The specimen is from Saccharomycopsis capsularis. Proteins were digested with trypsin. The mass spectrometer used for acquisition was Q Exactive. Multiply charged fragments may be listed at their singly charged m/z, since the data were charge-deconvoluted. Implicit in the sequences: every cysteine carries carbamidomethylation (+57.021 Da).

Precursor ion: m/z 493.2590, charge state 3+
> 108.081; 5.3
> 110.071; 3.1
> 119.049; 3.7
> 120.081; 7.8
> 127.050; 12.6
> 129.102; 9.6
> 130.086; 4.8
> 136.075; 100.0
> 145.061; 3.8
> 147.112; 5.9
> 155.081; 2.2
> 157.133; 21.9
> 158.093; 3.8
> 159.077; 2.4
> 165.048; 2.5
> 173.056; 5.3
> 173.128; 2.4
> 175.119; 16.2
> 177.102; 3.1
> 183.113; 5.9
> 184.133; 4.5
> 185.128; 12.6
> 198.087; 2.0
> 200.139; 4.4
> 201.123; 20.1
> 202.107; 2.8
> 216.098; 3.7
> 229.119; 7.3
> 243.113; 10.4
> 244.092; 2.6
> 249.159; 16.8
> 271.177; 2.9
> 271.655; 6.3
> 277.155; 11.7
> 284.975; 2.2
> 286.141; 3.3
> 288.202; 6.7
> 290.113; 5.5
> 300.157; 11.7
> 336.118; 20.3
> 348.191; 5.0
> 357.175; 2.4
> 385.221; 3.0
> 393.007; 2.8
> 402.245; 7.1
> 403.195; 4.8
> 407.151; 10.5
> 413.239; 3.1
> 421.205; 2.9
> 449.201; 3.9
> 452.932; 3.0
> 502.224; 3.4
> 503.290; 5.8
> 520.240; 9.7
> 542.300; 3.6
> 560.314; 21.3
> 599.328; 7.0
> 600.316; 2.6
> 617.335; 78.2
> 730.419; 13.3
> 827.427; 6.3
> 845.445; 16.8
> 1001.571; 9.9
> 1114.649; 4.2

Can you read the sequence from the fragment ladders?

The precursor sits at m/z 493.2590 with charge 3+, so the neutral mass is 1476.755 Da.

The y ions, taken from the C-terminus, build up from water plus a proton (19.018):
y1 175.119: +156.101 = R
y2 288.202: +113.083 = L/I
y3 402.245: +114.043 = N
y4 503.290: +101.045 = T
y5 560.314: +57.024 = G
y6 617.335: +57.021 = G
y7 730.419: +113.084 = L/I
y8 845.445: +115.026 = D
Last y ion to MH+: 632.32 = a stretch that the mass alone does not identify

The b series goes from the N-terminus, and its starting value is a proton (1.007):
b2 173.056: +172.049 = a gap consistent with D + G
b3 336.118: +163.062 = Y
b4 449.201: +113.083 = L/I
b5 520.240: +71.039 = A

Given the precursor mass, the b ion at 520.240 and the y ion at 845.445 break bonds that are 113.08 apart: L/I

Together the steps give [gap 172.049]YLALDLGGTNLR, with each open stretch written as its mass. L = Leu or Ile.

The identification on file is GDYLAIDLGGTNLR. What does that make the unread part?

172.049: GD, 172.048 by calculation
Calculated mass 1476.757 Da; observed 1476.755 Da.

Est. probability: 0.99
Matched peaks: immonium Y at 136.08, a2 at 145.06, internal LA-CO at 157.13, y1-NH3 at 158.09, internal GT at 159.08, b2 at 173.06, y1 at 175.12, internal LA at 185.13, internal TN-H2O at 198.09, internal ID-CO at 201.12, internal TN at 216.10, internal ID at 229.12, internal YL-CO at 249.16, y2-NH3 at 271.18, y5-H2O++ at 271.66, internal YL at 277.16, internal DLG at 286.14, y2 at 288.20, internal AID at 300.16, b3 at 336.12, internal YLA at 348.19, y3-NH3 at 385.22, y3 at 402.25, internal LAID at 413.24, a4 at 421.21, b4 at 449.20, b5-H2O at 502.22, y4 at 503.29, b5 at 520.24, y5-H2O at 542.30, y5 at 560.31, y6-H2O at 599.33, y6 at 617.34, y7 at 730.42, y8-H2O at 827.43, y8 at 845.45